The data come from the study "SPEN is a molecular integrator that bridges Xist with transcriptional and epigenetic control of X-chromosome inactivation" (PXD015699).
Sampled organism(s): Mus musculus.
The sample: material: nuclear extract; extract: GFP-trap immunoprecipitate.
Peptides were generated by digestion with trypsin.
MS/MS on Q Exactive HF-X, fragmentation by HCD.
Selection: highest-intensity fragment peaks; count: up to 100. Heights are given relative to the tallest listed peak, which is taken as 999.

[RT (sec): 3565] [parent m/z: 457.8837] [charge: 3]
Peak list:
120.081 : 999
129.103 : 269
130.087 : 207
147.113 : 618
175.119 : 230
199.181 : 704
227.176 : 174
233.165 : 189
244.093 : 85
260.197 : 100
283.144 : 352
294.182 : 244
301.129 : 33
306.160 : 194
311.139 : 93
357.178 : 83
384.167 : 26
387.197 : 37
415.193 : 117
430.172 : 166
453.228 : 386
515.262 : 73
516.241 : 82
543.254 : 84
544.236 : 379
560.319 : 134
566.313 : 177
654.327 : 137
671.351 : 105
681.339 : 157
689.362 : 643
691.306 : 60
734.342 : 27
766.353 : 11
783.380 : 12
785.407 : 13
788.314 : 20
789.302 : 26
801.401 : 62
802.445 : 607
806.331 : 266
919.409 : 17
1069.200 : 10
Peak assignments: 175.119: y(1) +R | 306.160: y(2) +M | 453.228: y(3) +F | 566.313: y(4) +L | 681.339: y(5) +D | 415.193: b(3) +REE | 544.236: b(4) +E | 691.306: b(5) +F | 806.331: b(6) +D | 919.409: b(7) +L | 788.314: b(6)-H2O | 789.302: b(6)-NH3 | 387.197: a(3) | 516.241: a(4) | 120.081: imm. F
Sequence: REEEFDLFMR
Confidence: 0.99
Theoretical neutral mass: 1370.6289 Da
Precursor mass error: +0.3 ppm
Cleavages seen: 7 of 9
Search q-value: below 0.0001
Source protein: SWI/SNF-related matrix-associated actin-dependent regulator of chromatin subfamily A member 2 (Smarca2, Q6DIC0)
Organism: Mus musculus